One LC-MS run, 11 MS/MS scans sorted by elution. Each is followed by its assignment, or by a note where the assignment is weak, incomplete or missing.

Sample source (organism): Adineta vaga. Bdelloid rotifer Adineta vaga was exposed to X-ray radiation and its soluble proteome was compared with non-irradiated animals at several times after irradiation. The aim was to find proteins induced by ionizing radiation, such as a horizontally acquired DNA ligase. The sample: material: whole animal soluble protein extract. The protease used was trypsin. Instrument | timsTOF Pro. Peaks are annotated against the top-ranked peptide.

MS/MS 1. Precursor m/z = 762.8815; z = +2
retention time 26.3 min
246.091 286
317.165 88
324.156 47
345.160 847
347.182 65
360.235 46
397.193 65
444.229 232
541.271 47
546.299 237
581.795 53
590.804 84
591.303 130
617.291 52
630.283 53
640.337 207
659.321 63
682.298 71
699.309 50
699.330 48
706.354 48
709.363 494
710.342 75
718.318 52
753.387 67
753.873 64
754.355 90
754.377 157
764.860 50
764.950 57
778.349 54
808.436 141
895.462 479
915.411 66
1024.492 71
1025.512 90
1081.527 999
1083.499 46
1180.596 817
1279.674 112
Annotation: b2 at 246.091, a3 at 317.165, b3 at 345.160, y2 at 360.235, b4 at 444.229, y9 2+ at 541.271, y4 at 546.299, y10-H2O 2+ at 581.795, y10 2+ at 590.804, y11 2+ at 640.337, b7-H2O at 699.309, y5 at 709.363, prec-H2O 2+ at 753.873, y6 at 808.436, y7 at 895.462, y9 at 1081.527, y10 at 1180.596, y11 at 1279.674
First choice: NMVVGESVYGEK[+57.0215]R
Match probability: 70%
Runners-up: other (confidence 30%)

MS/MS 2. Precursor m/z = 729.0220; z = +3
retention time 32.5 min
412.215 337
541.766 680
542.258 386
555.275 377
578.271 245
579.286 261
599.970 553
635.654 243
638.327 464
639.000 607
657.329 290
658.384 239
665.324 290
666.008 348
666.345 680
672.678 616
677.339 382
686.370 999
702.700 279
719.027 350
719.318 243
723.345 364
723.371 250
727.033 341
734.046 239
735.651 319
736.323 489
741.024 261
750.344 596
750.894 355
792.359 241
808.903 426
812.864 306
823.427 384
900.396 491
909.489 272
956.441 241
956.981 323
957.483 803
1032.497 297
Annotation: b6 2+ at 412.215, b8 2+ at 541.766, b5 at 686.370, prec-NH3 3+ at 723.345, y14 2+ at 750.344, b6 at 823.427, y10 at 1032.497
First choice: M[+57.0215]REIVHMQAGQC[+57.0215]GNQIGAK
Match probability: 15%
Runners-up: [+57.0215]-MREIVHMQAGQC[+57.0215]GNQIGAK (confidence 15%); MRE[+57.0215]IVHMQAGQC[+57.0215]GNQIGAK (confidence 10%); other (confidence 60%)
Localization is not certain.

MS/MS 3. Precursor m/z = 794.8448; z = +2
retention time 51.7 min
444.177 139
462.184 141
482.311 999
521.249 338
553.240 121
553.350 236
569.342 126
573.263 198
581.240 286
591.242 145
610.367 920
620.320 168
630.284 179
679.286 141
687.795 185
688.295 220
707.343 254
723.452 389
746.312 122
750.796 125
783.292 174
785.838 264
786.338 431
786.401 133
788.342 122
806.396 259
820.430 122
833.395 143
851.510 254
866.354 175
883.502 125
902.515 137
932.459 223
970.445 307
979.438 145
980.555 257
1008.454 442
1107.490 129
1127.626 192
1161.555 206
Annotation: b4 at 444.177, y4 at 521.249, a5 at 553.240, y9 2+ at 573.263, b5 at 581.240, y5 at 620.320, y10 2+ at 630.284, y11-NH3 2+ at 679.286, y11 2+ at 687.795, y11 2+ M+1 at 688.295, b7 at 783.292, prec-H2O 2+ at 785.838, prec-NH3 2+ at 786.338, y6 at 806.396, y8 at 1008.454
First choice: VDDNHSDWVSC[+57.0215]VR
Match probability: 99%
Runners-up: none
Formula: C65H97N21O24S
Explained intensity: 37%
Peptide ends: one end was not made by the enzyme

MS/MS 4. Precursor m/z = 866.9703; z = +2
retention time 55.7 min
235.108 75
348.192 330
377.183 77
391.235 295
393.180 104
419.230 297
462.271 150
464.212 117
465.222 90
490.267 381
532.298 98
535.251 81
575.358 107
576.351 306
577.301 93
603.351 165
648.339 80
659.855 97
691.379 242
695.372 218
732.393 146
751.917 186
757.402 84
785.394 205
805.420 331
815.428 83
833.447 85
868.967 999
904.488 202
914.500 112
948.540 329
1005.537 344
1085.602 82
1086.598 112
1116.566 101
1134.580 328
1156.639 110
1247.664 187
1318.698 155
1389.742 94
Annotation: b2 at 235.108, b3 at 348.192, y3 at 391.235, b4 at 419.230, a5 at 462.271, b5 at 490.267, a6 at 575.358, y5 at 576.351, b6 at 603.351, b7 at 732.393, b8-H2O at 815.428, b8 at 833.447
First choice: AYLAALETLN[-17.0265]NGKPFK
Match probability: 35%
Runners-up: AYLAALETLNN[-17.0265]GKPFK (confidence 35%); other (confidence 30%)
Localization is not certain.

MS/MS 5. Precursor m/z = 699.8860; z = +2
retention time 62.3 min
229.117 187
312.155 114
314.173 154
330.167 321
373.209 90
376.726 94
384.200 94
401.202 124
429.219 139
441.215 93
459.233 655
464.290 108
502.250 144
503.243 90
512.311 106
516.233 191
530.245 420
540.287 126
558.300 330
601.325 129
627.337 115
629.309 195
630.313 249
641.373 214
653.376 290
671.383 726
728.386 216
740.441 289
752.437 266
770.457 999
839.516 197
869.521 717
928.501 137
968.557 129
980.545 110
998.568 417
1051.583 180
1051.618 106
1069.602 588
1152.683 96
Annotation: internal DI at 229.117, b3-H2O at 312.155, internal IAE at 314.173, b3 at 330.167, a4 at 373.209, y8-H2O 2+ at 376.726, y4-H2O at 384.200, b4 at 401.202, y5-H2O at 441.215, y5 at 459.233, a5 at 502.250, b5 at 530.245, y6-H2O at 540.287, y6 at 558.300, b6 at 629.309, y7-H2O at 653.376, y7 at 671.383, b7 at 728.386, y8-H2O at 752.437, y8 at 770.457, y9 at 869.521, y10-H2O at 980.545, y10 at 998.568, y11-H2O at 1051.583, y11 at 1069.602
First choice: TDIAEVVLVGGST[-18.0106]R
Match probability: 50%
Runners-up: TDIAEVVLVGGS[-18.0106]TR (confidence 35%)
Localization is not certain.

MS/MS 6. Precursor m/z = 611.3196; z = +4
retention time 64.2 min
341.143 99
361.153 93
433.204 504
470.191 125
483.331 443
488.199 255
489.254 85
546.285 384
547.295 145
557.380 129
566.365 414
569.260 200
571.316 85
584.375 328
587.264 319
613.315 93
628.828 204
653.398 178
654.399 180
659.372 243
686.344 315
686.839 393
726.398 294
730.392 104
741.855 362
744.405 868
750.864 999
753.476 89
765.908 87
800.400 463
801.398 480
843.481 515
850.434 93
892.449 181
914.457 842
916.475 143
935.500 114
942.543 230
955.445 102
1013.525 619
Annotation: internal TC[+57.0215]V at 361.153, y3 at 433.204, b4 at 483.331, internal EDDK at 488.199, y4 at 546.285, b5-H2O at 566.365, y10 2+ at 571.316, b5 at 584.375, y11 2+ at 628.828, y5 at 659.372, y12 2+ at 686.344, y12 2+ M+1 at 686.839, b6-H2O at 726.398, y13-H2O 2+ at 741.855, b6 at 744.405, y13 2+ at 750.864, y14 2+ at 800.400, b7 at 843.481, b16 2+ at 892.449, y8 at 914.457, b8 at 942.543, y9 at 1013.525
First choice: KLQITC[+57.0215]VVEDDKVGT[-18.0106]DLLEER
Match probability: 60%
Runners-up: KLQITC[+57.0215]VVEDDKVGTD[-18.0106]LLEER (confidence 25%)
Localization is not certain.

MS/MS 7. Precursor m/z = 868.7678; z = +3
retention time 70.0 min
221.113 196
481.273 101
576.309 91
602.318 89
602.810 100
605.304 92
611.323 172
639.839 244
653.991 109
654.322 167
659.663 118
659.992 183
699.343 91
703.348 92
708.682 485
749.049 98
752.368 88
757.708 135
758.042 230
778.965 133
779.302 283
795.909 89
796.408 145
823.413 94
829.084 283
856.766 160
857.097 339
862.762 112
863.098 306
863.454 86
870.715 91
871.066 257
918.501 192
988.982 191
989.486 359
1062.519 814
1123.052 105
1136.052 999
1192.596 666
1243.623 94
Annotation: y2 at 221.113, y4 at 481.273, b12-H2O 2+ at 602.318, b12-NH3 2+ at 602.810, b12 2+ at 611.323, b13 2+ at 639.839, b16 2+ at 795.909, b16 2+ M+1 at 796.408, prec-H2O 3+ at 862.762, prec-NH3 3+ at 863.098, b20 2+ at 988.982, b20 2+ M+1 at 989.486, b21 2+ at 1062.519, b22 2+ at 1136.052, b23 2+ at 1192.596
First choice: HTKPGLLSMANAGPNTNGSQFFITT
Match probability: 90%
Runners-up: none
Formula: C114H178N32O36S
Explained intensity: 53%
Peptide ends: one end was not made by the enzyme

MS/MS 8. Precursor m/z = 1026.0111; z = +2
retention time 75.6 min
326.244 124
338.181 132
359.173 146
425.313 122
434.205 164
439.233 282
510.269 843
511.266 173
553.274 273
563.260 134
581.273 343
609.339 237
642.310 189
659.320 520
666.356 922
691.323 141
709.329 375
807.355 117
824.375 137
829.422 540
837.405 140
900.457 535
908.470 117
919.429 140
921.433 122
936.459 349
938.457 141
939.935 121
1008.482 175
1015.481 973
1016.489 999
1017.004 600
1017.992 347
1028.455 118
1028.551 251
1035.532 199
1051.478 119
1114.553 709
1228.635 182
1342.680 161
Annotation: y2 at 338.181, b3-H2O at 359.173, b4 at 434.205, y3 at 439.233, y4 at 510.269, a5 at 553.274, b5-H2O at 563.260, b5 at 581.273, y5 at 609.339, y6 at 666.356, b6-H2O at 691.323, b6 at 709.329, y7 at 829.422, y15 2+ at 837.405, y8 at 900.457, b8-NH3 at 919.429, b8 at 936.459, y9 at 1015.481, prec-H2O 2+ at 1016.489, prec-NH3 2+ at 1017.004, b9 at 1035.532, y10 at 1114.553
First choice: FTQGFQNLVDAYGVATYR picked at isotope +1
Match probability: 95%
Runners-up: FTQGFQNIVDAYGVATYR picked at isotope +1 (confidence 5%)
I/L variants: identical fragment masses.
Formula: C94H136N24O28
Explained intensity: 74%

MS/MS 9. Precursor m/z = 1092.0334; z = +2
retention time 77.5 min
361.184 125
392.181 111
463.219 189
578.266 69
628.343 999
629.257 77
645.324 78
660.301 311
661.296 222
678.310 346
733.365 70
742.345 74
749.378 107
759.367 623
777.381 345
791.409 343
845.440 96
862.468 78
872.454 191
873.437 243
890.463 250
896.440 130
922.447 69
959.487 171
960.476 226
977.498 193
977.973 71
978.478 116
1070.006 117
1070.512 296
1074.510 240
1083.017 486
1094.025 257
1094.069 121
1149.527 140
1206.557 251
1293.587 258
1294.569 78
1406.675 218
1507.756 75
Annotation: y3 at 361.184, b3 at 392.181, b4 at 463.219, y6 at 628.343, b6-H2O at 660.301, b6 at 678.310, b7-H2O at 759.367, b7 at 777.381, y7 at 791.409, a8 at 862.468, b8-H2O at 872.454, b8-NH3 at 873.437, b8 at 890.463, y18 2+ at 896.440, y8 at 922.447, b9-H2O at 959.487, b9-NH3 at 960.476, b9 at 977.498, y19 2+ at 977.973, y19 2+ M+1 at 978.478, b11-NH3 at 1074.510, prec-H2O 2+ at 1083.017, y11 at 1149.527, y12 at 1206.557, y13 at 1293.587, y14 at 1406.675
First choice: DLYANTVLSGGT[-18.0106]SMYPGIADR
Match probability: 50%
Runners-up: DLYANTVLSGGTS[-18.0106]MYPGIADR (confidence 40%)
Localization is not certain.

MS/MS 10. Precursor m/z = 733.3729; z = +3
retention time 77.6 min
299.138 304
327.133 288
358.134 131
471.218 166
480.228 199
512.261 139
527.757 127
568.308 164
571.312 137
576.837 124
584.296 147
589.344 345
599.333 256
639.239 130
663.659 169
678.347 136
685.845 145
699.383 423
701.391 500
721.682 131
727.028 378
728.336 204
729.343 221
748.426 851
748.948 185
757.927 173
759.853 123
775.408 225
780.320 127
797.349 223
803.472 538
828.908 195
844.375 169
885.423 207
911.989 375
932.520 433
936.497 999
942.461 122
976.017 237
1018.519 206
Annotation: a2 at 299.138, b2 at 327.133, internal GGNE at 358.134, y4 at 589.344, y11 2+ at 701.391, y12 2+ at 757.927, b7-NH3 at 780.320, b7 at 797.349, y6 at 803.472, y7 at 932.520, y16 2+ at 936.497
First choice: YYGGNEIIDQIETLTQK[+57.0215]R
Match probability: 35%
Runners-up: other (confidence 65%)

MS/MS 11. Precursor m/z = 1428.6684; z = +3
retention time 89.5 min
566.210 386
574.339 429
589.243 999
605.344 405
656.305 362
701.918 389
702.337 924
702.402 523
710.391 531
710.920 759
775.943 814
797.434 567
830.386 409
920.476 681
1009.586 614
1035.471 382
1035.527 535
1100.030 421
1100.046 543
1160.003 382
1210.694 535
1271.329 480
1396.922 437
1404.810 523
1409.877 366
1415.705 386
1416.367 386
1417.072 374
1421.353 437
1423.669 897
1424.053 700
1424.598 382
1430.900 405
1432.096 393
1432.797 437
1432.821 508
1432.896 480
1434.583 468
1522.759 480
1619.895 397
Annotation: y11 2+ at 605.344, y13-NH3 2+ at 701.918, y6 at 710.391, y14 2+ at 775.943, y7 at 797.434, y16 2+ at 920.476, y9 at 1009.586, y18 2+ at 1035.527, y19 2+ at 1100.046, b26-H2O 2+ at 1424.053
First choice: KAD[+14.0157]EDIGAGDQGLM[+15.9949]FGYATDETEEC[+57.0215]MPLTVVLSHQLNAK
Match probability: 5%
Runners-up: KADED[+14.0157]IGAGDQGLM[+15.9949]FGYATDETEEC[+57.0215]MPLTVVLSHQLNAK (confidence 5%); KADEDIGAGD[+14.0157]QGLM[+15.9949]FGYATDETEEC[+57.0215]MPLTVVLSHQLNAK (confidence 5%); KADEDIGAGDQGLM[+15.9949]FGYATD[+14.0157]ETEEC[+57.0215]MPLTVVLSHQLNAK (confidence 5%); other (confidence 80%)
Localization is not certain.